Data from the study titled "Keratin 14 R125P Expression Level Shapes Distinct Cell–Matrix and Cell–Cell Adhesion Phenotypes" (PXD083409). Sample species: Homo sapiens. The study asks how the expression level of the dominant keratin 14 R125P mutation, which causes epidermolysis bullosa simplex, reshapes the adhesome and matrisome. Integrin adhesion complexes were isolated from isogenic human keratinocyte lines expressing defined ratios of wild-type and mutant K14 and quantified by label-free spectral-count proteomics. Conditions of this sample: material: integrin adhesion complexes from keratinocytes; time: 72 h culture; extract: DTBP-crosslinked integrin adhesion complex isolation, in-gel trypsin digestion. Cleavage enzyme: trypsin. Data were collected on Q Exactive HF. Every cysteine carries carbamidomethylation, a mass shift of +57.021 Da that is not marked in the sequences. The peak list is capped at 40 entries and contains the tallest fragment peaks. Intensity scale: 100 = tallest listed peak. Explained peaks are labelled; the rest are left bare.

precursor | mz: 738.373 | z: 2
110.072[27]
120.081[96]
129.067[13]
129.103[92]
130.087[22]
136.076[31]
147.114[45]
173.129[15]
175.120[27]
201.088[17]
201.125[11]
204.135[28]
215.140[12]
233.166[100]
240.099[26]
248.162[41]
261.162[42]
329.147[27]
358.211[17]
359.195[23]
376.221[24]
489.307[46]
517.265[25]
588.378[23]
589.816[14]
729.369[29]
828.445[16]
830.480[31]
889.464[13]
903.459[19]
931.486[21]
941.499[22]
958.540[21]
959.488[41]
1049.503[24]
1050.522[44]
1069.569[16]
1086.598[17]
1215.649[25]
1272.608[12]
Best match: no confident match